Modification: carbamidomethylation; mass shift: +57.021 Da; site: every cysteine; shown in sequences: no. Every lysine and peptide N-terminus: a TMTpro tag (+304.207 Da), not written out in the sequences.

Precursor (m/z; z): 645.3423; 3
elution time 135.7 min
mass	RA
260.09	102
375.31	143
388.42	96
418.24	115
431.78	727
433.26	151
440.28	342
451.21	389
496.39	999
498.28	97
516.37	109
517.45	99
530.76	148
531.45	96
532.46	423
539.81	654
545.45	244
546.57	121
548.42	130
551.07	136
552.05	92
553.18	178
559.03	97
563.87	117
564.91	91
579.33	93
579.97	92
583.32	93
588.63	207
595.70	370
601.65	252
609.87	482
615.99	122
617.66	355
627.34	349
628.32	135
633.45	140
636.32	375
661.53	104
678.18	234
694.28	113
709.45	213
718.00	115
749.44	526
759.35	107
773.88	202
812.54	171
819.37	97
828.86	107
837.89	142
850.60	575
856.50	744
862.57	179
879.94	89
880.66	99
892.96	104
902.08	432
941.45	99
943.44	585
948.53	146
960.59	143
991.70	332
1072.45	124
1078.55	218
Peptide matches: {"LMEALESPLEEQQI": 0.99}
Theoretical neutral mass: 1933.0039 Da | Bonds covered: 10 of 13 | Source protein: Chromosome alignment-maintaining phosphoprotein 1 (Champ1, Q8K327) | Residues: 789-802 | Taxon: Mus musculus | Order not shown by the fragments: M2-A4, L9-E10
Assignments:
- y2, 260.09
- y6, 759.35
- y7, 856.50
- y8, 943.44
- y9, 1072.45
- b1, 418.24
- b4, 749.44
- b5, 862.57
- b6, 991.70
- b7, 1078.55
- b7 2+, 539.81
- b8 2+, 588.63
- b10 2+, 709.45
- b11 2+, 773.88
- b12 2+, 837.89
- b13 2+, 902.08
- b7-H2O 2+, 530.76
- b8-H2O 2+, 579.33
- b13-H2O 2+, 892.96

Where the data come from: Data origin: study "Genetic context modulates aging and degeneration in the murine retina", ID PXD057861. The analysed material came from Mus musculus. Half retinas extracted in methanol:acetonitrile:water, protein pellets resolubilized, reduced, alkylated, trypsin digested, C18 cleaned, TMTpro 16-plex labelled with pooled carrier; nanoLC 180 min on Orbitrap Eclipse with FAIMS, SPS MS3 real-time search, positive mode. Recorded for this sample: material: retina; mixed conditions: nine mouse strains at 4, 12 and 18 months, both sexes, plus pooled carrier channel. Digestion: trypsin. Run on Orbitrap Eclipse, fragmented with CID. Fragments were measured at unit resolution, so match them within 0.5 m/z.